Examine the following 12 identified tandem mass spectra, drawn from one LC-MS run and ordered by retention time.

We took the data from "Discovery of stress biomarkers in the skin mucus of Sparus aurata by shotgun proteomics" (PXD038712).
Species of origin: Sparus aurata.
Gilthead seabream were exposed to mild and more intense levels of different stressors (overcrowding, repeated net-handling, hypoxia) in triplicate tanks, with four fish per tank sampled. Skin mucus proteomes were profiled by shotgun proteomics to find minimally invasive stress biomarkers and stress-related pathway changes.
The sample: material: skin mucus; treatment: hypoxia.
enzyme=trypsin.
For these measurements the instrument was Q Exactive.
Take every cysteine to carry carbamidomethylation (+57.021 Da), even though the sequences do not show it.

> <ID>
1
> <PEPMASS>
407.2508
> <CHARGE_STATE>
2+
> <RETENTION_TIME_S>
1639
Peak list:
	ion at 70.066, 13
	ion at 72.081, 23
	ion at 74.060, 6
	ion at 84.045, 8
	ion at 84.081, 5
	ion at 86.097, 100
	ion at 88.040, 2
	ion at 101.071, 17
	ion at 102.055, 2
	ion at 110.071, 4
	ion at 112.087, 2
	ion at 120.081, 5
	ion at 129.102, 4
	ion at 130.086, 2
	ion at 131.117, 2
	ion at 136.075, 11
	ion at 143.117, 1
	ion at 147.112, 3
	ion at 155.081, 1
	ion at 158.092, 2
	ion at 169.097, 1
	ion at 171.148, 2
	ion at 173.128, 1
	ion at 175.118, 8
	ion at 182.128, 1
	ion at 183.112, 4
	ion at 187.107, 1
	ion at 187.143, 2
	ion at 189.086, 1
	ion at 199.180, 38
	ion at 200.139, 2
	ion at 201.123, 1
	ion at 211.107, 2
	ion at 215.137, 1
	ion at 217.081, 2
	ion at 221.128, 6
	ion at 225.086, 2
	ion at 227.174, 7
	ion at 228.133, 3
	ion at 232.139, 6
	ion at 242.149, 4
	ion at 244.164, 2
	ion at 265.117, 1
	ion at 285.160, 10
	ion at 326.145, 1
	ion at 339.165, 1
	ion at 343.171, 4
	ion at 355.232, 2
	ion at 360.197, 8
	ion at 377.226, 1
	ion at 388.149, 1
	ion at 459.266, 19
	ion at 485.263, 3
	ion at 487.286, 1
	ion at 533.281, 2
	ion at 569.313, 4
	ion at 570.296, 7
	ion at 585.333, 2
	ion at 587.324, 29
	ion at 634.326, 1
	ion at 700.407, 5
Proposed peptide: LLQVQGR [very high]
Molecular formula: C35H64N12O10; Matched intensity: 71%; Source protein: Gelsolin (GSN, A0A671U3D8); Residues the ladder does not order: none
Fragment assignments: 72.081 [Imm-V], 84.045 [Imm-Q-NH3], 86.097 [Imm-L/I], 101.071 [Imm-Q], 112.087 [Imm-R-NH3], 158.092 [y1-NH3], 175.118 [y1], 199.180 [a2], 200.139 [int(QV-CO)], 227.174 [b2], 228.133 [int(QV)], 232.139 [y2], 242.149 [int(LQ)], 343.171 [y3-NH3], 355.232 [b3], 360.197 [y3], 459.266 [y4], 570.296 [y5-NH3], 587.324 [y5], 700.407 [y6]

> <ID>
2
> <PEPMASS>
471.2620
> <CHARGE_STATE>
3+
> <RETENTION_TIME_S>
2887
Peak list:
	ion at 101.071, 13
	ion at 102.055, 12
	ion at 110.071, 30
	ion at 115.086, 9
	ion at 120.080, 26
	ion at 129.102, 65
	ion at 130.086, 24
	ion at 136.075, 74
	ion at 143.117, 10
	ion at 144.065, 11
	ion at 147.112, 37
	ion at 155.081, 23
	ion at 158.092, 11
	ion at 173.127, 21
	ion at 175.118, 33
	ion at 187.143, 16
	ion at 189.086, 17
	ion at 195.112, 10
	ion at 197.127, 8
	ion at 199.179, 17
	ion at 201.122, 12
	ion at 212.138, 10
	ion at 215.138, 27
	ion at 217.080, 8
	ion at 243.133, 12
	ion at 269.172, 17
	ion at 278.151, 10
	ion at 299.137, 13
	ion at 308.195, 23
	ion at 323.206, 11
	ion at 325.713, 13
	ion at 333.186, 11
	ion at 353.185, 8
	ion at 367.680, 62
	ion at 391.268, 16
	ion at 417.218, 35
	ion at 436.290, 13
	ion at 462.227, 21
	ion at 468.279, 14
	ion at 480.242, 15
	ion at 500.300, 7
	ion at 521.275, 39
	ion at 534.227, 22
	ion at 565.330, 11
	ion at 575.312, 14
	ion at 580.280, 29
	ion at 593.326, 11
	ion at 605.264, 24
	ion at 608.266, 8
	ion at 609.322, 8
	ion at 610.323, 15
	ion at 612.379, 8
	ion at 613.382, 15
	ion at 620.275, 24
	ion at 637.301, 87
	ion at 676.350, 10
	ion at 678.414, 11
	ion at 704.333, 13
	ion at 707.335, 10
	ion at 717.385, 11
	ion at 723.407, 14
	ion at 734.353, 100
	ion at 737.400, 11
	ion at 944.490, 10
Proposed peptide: LEKPPLPGYGQGR [very high]
Molecular formula: C64H102N18O18; Matched intensity: 53%; Source protein: NIF3-like protein 1 (nif3l1, A0A671YGQ0); Residues the ladder does not order: L1-E2, G10-G12
Fragment assignments: 101.071 [Imm-Q], 102.055 [Imm-E], 136.075 [Imm-Y], 155.081 [int(PG)], 158.092 [y1-NH3], 175.118 [y1], 195.112 [int(PP)], 215.138 [a2], 243.133 [b2], 308.195 [int(PPL)], 323.206 [int(KPP)], 367.680 [y7++], 417.218 [y4], 436.290 [int(KPPL)], 468.279 [b4], 521.275 [y10++], 565.330 [b5], 580.280 [y5], 610.323 [b12-H2O++], 620.275 [y6-NH3], 637.301 [y6], 678.414 [b6], 734.353 [y7], 944.490 [y9]

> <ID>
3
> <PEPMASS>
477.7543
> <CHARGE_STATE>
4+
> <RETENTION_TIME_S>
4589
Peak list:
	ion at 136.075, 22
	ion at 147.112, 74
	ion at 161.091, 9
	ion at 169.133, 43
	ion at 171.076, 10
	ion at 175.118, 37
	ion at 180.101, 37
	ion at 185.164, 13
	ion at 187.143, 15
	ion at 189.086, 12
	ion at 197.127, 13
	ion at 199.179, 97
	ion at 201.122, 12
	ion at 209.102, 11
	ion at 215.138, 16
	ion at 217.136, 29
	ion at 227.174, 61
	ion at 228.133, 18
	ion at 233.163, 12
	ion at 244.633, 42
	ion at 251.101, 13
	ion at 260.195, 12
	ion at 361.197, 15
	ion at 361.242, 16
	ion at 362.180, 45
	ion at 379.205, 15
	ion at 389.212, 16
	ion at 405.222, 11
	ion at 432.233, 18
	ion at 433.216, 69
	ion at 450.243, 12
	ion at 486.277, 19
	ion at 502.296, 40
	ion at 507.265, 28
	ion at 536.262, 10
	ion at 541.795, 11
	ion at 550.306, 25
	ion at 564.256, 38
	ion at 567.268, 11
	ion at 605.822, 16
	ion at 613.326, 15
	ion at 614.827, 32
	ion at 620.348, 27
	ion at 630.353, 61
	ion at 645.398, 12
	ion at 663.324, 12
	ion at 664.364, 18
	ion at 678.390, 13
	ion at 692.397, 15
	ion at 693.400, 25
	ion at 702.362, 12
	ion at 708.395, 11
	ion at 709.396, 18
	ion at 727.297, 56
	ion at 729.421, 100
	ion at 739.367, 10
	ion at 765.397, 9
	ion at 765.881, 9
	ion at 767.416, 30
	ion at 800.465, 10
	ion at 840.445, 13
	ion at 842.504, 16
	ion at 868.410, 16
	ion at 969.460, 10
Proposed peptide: QLHAMVEQLRPEDTIK [very high]
Molecular formula: C82H138N24O26S; Matched intensity: 31%; Source protein: protein-serine/threonine phosphatase (SSH3, A0A671WYH6); Residues the ladder does not order: Q1-H3, L9-R10, P11-D13
Fragment assignments: 147.112 [y1], 260.195 [y2], 361.197 [b3-H2O], 361.242 [y3], 362.180 [b3-NH3], 379.205 [b3], 432.233 [b4-H2O], 433.216 [b4-NH3], 450.243 [b4], 486.277 [y8++], 541.795 [y9-NH3++], 550.306 [y9++], 564.256 [b5-NH3], 605.822 [y10-H2O++], 614.827 [y10++], 663.324 [b6-NH3], 664.364 [y11++], 702.362 [y6], 765.397 [y13++], 840.445 [y7-H2O]
Probable second peptide in the scan: LLVQIVDR, charge 2, m/z 478.30; its peaks: 175.118 [y1], 227.174 [b2], 389.212 [y3], 502.296 [y4], 630.353 [y5], 729.421 [y6], 842.504 [y7]

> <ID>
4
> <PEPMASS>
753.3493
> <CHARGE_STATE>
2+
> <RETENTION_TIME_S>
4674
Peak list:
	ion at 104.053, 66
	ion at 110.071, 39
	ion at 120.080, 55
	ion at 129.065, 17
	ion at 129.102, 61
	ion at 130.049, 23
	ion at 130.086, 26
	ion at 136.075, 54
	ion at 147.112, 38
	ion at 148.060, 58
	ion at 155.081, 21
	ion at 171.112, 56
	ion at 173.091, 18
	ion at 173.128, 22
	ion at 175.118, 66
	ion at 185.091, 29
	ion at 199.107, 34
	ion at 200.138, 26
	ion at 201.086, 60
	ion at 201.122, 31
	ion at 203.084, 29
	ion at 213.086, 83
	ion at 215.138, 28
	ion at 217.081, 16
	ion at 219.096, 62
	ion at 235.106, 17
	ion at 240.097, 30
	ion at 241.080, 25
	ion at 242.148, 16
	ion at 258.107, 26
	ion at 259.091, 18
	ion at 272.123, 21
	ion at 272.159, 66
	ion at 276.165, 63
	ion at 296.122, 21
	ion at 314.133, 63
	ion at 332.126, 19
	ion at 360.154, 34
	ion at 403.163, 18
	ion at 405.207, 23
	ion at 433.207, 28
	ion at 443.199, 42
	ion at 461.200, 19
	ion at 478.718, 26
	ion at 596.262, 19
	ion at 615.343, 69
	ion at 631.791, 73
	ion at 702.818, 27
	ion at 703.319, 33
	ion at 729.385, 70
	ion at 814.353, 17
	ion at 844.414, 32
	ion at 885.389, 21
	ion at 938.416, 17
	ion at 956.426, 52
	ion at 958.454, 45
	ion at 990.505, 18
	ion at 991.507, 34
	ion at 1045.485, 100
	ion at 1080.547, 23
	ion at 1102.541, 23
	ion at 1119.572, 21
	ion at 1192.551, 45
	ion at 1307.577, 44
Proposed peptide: TPDFSNDNPLETR [very high]
Molecular formula: C63H96N18O25; Matched intensity: 39%; Source protein: Sodium/potassium-transporting ATPase subunit alpha (ATP1A1, A0A671YXF5); Residues the ladder does not order: P9-L10
Fragment assignments: 120.080 [Imm-F], 171.112 [a2], 175.118 [y1], 199.107 [b2], 276.165 [y2], 296.122 [b3-H2O], 314.133 [b3], 360.154 [int(PDF)], 405.207 [y3], 433.207 [a4], 461.200 [b4], 615.343 [y5], 702.818 [y12++], 703.319 [y12++ isotope], 729.385 [y6], 844.414 [y7], 958.454 [y8], 1045.485 [y9], 1192.551 [y10], 1307.577 [y11]

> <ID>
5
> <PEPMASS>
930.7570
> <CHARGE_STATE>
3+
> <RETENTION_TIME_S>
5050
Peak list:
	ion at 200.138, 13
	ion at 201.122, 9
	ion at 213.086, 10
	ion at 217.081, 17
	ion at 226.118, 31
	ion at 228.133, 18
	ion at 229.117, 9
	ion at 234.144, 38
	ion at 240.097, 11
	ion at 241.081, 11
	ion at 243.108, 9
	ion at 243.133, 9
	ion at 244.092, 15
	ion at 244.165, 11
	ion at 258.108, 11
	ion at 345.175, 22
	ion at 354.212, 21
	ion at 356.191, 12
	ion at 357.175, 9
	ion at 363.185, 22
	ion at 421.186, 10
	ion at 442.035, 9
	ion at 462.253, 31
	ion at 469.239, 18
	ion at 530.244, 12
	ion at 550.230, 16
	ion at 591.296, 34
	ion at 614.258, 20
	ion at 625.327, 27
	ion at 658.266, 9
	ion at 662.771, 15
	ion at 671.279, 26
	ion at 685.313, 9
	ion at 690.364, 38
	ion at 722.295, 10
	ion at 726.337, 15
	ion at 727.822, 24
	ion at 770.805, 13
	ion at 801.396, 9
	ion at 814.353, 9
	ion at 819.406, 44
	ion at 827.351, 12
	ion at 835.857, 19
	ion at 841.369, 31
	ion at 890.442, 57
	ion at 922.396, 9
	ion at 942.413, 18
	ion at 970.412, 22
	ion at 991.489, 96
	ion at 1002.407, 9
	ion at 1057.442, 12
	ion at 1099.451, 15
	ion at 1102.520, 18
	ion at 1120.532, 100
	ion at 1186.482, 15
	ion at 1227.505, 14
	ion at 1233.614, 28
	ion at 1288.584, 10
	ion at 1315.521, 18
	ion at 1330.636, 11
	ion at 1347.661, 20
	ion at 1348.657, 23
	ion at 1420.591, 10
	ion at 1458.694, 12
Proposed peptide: TDPQKDEQDEEQNLETAEVEVESK [very high]
Molecular formula: C113H180N30O52; Matched intensity: 77%; Source protein: LRR binding FLII interacting protein 1 (LRRFIP1, A0A671VB21); Residues the ladder does not order: T1-D2, P3-D6, S23-K24
Fragment assignments: 200.138 [int(NL-CO)], 201.122 [int(EV-CO)], 213.086 [int(DP)], 217.081 [b2], 226.118 [int(PQ)], 228.133 [int(NL)], 229.117 [int(EV)], 234.144 [y2], 240.097 [int(EQ-H2O)], 243.108 [int(QN)], 243.133 [int(LE)], 244.092 [int(QD)], 258.108 [int(EQ)], 345.175 [y3-H2O], 354.212 [int(PQK)], 356.191 [int(QNL)], 357.175 [int(NLE)], 363.185 [y3], 462.253 [y4], 469.239 [int(DPQK)], 591.296 [y5], 658.266 [b11++], 685.313 [b6], 690.364 [y6], 722.295 [b12++], 726.337 [int(PQKDEQ)], 770.805 [b13-NH3++], 801.396 [y7-H2O], 814.353 [b7], 819.406 [y7], 827.351 [b14-NH3++], 835.857 [b14++], 890.442 [y8], 942.413 [b8], 991.489 [y9], 1057.442 [b9], 1102.520 [y10-H2O], 1120.532 [y10], 1186.482 [b10], 1233.614 [y11], 1315.521 [b11], 1330.636 [y12-NH3], 1347.661 [y12], 1348.657 [y12 isotope], 1458.694 [y13-NH3]

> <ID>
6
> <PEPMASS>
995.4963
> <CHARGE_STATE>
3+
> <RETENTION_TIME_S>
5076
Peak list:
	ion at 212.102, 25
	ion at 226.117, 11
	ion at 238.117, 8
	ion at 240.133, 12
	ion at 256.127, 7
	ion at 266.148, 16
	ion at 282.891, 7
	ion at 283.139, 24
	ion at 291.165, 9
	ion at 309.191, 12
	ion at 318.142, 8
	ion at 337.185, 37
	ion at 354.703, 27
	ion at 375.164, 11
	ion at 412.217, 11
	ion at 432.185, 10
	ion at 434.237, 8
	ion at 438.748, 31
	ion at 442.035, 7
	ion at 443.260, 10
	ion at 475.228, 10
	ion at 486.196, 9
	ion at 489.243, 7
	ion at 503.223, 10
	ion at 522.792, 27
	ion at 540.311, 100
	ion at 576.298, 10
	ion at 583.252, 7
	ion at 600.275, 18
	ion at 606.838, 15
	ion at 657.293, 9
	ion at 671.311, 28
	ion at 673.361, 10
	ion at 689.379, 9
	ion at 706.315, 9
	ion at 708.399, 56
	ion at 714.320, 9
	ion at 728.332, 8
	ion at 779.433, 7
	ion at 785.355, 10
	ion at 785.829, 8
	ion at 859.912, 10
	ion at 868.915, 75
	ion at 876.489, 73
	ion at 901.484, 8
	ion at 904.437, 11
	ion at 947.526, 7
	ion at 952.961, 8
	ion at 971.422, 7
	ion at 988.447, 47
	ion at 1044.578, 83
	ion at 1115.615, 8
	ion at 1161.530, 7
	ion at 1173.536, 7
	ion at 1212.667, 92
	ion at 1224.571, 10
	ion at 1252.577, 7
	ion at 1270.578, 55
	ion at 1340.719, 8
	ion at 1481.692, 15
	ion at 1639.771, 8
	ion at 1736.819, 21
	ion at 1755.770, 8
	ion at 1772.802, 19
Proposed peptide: GPQPGYAGPYPGQPNYGAPAPAPAPAPPAQK [very high]
Molecular formula: C138H198N36O39; Matched intensity: 74%; Source protein: SEC24 homolog C, COPII coat complex component (sec24c, A0A671WJJ9); Residues the ladder does not order: G1-Q3, P4-Y6, P9-Y10, P11-Q13, P14-Y16, G17-A18, P25-A26, P28-K31
Fragment assignments: 212.102 [int(PN)], 226.117 [int(PQ)], 240.133 [int(APA)], 266.148 [int(PAP)], 283.139 [b3], 318.142 [int(PGY)], 337.185 [int(APAP)], 354.703 [y7++], 375.164 [int(PNY)], 432.185 [int(PNYG)], 434.237 [int(PAPAP)], 438.748 [y9++], 443.260 [y4], 503.223 [int(QPNY)], 522.792 [y11++], 540.311 [y5], 583.252 [b6-NH3], 600.275 [b6], 606.838 [y13++], 657.293 [int(PGQPNY)], 671.311 [b7], 708.399 [y7], 728.332 [b8], 779.433 [y8], 876.489 [y9], 947.526 [y10], 971.422 [b10-NH3], 988.447 [b10], 1044.578 [y11], 1115.615 [y12], 1212.667 [y13], 1252.577 [b13-H2O], 1270.578 [b13], 1340.719 [y15], 1755.770 [b18-NH3], 1772.802 [b18]

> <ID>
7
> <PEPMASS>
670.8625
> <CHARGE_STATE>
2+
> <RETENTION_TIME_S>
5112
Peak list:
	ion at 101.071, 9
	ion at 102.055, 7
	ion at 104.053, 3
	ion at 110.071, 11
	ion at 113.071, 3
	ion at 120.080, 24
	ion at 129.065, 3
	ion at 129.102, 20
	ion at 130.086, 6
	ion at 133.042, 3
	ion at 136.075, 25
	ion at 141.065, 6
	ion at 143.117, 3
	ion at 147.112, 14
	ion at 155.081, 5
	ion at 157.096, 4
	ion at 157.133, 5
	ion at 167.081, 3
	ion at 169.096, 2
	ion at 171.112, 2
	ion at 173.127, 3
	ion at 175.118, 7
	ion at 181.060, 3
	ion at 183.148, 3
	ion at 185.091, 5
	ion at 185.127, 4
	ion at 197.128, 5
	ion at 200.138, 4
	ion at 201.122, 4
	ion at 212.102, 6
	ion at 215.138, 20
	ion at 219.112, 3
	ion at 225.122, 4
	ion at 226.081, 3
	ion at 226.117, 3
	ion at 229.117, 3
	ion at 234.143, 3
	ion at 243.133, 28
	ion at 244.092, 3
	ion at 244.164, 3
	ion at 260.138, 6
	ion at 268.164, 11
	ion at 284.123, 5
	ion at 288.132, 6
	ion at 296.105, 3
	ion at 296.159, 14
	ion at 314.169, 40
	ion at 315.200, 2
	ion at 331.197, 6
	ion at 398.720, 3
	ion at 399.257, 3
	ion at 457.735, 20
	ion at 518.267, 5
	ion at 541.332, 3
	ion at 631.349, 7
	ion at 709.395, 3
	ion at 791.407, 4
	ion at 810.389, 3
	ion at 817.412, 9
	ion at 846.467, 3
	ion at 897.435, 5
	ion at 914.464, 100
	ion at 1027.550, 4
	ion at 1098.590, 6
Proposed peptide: ELALPGELTQNR [very high]
Molecular formula: C57H97N17O20; Matched intensity: 58%; Source protein: VPS26, retromer complex component A (VPS26A, A0A671Y5B4); Residues the ladder does not order: E1-L2, G6-E7, T9-N11
Fragment assignments: 101.071 [Imm-Q], 102.055 [a1], 155.081 [int(PG)], 157.133 [int(LA-CO)], 175.118 [y1], 185.127 [int(LA)], 215.138 [a2], 225.122 [b2-H2O], 243.133 [b2], 268.164 [int(LPG)], 284.123 [int(PGE)], 296.159 [b3-H2O], 314.169 [b3], 457.735 [y8++], 518.267 [y4], 631.349 [y5], 817.412 [y7], 897.435 [y8-NH3], 914.464 [y8], 1027.550 [y9], 1098.590 [y10]

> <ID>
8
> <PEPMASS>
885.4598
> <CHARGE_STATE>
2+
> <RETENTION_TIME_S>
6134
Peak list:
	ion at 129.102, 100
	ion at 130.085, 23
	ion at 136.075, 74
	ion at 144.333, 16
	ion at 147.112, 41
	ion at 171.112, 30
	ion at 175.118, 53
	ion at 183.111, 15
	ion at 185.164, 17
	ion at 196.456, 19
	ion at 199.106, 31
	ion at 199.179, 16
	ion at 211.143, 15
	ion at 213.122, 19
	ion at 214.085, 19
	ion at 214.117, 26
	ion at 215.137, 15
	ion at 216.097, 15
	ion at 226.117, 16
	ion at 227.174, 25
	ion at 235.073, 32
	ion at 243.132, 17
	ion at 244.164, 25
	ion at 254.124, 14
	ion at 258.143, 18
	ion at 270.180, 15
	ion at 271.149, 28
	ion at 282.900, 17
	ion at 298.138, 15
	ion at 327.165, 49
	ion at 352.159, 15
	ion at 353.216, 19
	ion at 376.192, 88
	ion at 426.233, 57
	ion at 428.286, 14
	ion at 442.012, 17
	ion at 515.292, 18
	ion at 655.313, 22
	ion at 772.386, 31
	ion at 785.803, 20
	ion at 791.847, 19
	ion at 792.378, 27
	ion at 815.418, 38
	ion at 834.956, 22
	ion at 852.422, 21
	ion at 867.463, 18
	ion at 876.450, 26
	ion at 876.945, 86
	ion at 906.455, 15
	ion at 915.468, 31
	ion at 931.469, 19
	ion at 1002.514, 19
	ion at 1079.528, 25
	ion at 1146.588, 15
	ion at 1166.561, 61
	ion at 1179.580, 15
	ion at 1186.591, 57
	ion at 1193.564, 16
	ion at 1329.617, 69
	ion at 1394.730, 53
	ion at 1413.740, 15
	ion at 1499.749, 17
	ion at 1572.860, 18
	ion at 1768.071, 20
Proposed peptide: NRSPAEIAELVVDNSR [high]
Molecular formula: C73H124N24O27; Matched intensity: 24%; Source protein: Acidic leucine-rich nuclear phosphoprotein 32 family member (ANP32E, A0A671UMS9); Residues the ladder does not order: N1-R2, S3-E6, E9-D13, N14-S15
Fragment assignments: 175.118 [y1], 254.124 [b2-NH3], 271.149 [b2], 298.138 [int(PAE)], 376.192 [y3], 655.313 [b6], 876.450 [p-H2O++], 876.945 [p-NH3++], 931.469 [y8], 1002.514 [y9], 1394.730 [b13], 1499.749 [y14]

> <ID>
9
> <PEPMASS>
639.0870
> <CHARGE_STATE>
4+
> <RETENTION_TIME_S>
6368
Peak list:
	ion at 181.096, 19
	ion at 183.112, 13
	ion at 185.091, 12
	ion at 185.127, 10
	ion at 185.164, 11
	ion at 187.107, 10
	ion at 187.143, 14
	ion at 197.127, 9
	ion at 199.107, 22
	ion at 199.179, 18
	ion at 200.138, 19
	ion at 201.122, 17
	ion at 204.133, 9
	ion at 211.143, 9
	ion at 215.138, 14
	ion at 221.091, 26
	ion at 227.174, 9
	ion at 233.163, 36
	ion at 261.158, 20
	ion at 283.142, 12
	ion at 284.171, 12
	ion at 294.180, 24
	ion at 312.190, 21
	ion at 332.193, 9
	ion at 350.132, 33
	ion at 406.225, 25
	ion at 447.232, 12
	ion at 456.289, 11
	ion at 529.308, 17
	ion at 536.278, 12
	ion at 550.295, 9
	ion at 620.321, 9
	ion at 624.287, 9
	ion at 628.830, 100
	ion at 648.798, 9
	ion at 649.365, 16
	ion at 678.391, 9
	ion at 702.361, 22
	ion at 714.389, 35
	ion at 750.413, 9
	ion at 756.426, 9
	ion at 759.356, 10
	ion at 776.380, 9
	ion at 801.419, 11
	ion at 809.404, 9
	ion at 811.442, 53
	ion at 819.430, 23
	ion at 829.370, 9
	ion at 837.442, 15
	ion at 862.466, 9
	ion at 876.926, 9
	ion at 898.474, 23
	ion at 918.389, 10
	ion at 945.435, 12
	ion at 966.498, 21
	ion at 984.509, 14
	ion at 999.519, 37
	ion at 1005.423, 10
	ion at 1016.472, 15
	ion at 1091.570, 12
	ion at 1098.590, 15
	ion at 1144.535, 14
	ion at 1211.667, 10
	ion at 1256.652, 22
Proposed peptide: ILEHGVTSFCPTLVTSPPAVYHK [very high]
Molecular formula: C117H181N29O33S; Matched intensity: 39%; Source protein: N-acetylglucosamine-6-phosphate deacetylase (AMDHD2, A0A671VQU3); Residues the ladder does not order: E3-G5, P11-T12, P18-V20, H22-K23
Fragment assignments: 199.179 [a2], 227.174 [b2], 284.171 [y2], 294.180 [int(PTL-H2O)], 312.190 [int(PTL)], 406.225 [y7++], 447.232 [y3], 550.295 [b5], 649.365 [b6], 714.389 [y6], 750.413 [b7], 776.380 [y21+++], 811.442 [y7], 819.430 [b8-H2O], 837.442 [b8], 898.474 [y8], 966.498 [b9-H2O], 984.509 [b9], 999.519 [y9], 1098.590 [y10], 1144.535 [b10], 1211.667 [y11]

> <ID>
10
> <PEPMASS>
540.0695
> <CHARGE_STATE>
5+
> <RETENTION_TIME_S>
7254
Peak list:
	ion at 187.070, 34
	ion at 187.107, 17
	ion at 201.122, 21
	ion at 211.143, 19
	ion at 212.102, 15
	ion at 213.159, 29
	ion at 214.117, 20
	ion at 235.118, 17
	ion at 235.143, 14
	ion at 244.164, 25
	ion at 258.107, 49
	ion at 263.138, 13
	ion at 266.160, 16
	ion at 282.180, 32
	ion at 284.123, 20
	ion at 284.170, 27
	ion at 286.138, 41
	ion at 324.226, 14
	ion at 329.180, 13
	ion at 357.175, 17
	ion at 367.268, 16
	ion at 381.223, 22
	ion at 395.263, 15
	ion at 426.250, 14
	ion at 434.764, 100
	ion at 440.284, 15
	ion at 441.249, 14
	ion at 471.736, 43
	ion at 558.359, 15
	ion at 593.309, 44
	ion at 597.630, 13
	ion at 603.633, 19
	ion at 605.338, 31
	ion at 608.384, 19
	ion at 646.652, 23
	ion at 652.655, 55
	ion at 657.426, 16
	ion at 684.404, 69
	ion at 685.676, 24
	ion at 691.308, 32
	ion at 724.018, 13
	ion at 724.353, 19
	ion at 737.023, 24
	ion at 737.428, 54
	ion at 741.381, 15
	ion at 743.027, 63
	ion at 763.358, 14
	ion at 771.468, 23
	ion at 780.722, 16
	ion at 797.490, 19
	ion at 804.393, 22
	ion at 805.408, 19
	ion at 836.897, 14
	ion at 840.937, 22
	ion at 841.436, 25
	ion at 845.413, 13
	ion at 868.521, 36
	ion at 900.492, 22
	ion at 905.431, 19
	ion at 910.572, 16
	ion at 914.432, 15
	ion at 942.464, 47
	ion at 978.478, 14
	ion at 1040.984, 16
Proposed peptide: AGEVLGDVFEVSTIRREDYEFHK [high]
Molecular formula: C120H182N32O39; Matched intensity: 22%; Source protein: Zgc:152830 (zgc:152830, A0A671U9K6); Residues the ladder does not order: A1-E3, E10-F21, H22-K23
Fragment assignments: 258.107 [b3], 266.160 [y2-H2O], 284.170 [y2], 329.180 [a4], 357.175 [b4], 603.633 [y14+++], 652.655 [y15+++], 685.676 [y16+++], 724.018 [y17+++], 724.353 [y17+++ isotope], 741.381 [b8], 743.027 [y18+++], 780.722 [y19+++], 978.478 [y15++]

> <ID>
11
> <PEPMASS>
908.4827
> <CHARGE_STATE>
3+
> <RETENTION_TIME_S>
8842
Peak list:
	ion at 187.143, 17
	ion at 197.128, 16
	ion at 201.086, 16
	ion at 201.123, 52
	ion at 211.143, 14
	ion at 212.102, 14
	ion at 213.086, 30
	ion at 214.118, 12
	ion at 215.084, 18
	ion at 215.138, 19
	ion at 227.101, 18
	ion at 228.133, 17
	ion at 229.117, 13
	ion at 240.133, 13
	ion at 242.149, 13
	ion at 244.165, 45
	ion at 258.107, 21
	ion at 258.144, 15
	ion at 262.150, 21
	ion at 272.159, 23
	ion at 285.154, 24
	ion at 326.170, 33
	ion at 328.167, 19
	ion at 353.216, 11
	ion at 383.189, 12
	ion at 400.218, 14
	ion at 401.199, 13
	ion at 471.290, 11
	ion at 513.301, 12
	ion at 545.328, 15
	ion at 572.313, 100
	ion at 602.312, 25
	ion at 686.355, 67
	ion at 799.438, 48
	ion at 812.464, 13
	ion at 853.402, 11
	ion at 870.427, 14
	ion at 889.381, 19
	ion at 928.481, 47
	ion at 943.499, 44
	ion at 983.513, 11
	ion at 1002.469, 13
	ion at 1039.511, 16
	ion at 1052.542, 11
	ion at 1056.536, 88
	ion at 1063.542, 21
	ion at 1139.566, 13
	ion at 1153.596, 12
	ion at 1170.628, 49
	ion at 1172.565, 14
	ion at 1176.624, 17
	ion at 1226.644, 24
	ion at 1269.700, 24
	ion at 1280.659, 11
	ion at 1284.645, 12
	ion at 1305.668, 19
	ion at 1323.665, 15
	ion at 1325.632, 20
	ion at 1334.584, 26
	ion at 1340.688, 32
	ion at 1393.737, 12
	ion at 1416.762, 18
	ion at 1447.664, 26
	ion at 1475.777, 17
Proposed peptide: ISVNVENNLSSLINGIQELNPNVSR [very high]
Molecular formula: C115H195N35O41; Matched intensity: 49%; Source protein: Uncharacterized protein (A0A671W178); Residues the ladder does not order: V3-V5, E6-N8, S10-I13, G15-I16, P21-V23, S24-R25
Fragment assignments: 201.123 [b2], 212.102 [int(NP)], 214.118 [int(VN)], 228.133 [int(NL)], 229.117 [int(VE)], 242.149 [int(IQ)], 258.107 [int(QE)], 262.150 [y2], 285.154 [int(ING)], 400.218 [int(SVNV)], 513.301 [b5], 572.313 [y5], 686.355 [y6], 799.438 [y7], 853.402 [b8-NH3], 870.427 [b8], 928.481 [y8], 983.513 [b9], 1039.511 [y9-NH3], 1052.542 [b10-H2O], 1056.536 [y9], 1139.566 [b11-H2O], 1226.644 [y11], 1305.668 [y24++], 1323.665 [y12-NH3], 1340.688 [y12]

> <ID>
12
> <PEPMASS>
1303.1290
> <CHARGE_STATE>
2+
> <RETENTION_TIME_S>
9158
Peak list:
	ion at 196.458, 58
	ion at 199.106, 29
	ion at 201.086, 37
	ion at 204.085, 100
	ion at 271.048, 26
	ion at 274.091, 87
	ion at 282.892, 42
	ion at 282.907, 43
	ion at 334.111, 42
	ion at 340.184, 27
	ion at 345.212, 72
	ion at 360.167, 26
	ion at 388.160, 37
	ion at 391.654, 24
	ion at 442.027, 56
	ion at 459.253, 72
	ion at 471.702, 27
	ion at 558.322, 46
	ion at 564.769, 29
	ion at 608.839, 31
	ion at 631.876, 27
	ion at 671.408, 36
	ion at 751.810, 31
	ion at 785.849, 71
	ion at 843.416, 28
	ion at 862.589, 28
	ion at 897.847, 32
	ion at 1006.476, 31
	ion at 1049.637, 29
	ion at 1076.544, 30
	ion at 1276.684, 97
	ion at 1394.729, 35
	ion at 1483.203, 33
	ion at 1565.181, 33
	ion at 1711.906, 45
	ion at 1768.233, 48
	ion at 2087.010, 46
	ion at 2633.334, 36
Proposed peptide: NSWMNDFFSTVFANSSVIVNPTK [high]
Molecular formula: C118H173N29O36S; Matched intensity: 24%; Source protein: Nonspecific cytotoxic cell receptor protein-1 (NCCRP-1, Q6DQ48); Residues the ladder does not order: N1-W3, M4-V11, F12-V17, P21-K23
Fragment assignments: 345.212 [y3], 360.167 [a3], 388.160 [b3], 459.253 [y4], 558.322 [y5], 671.408 [y6], 1276.684 [y12]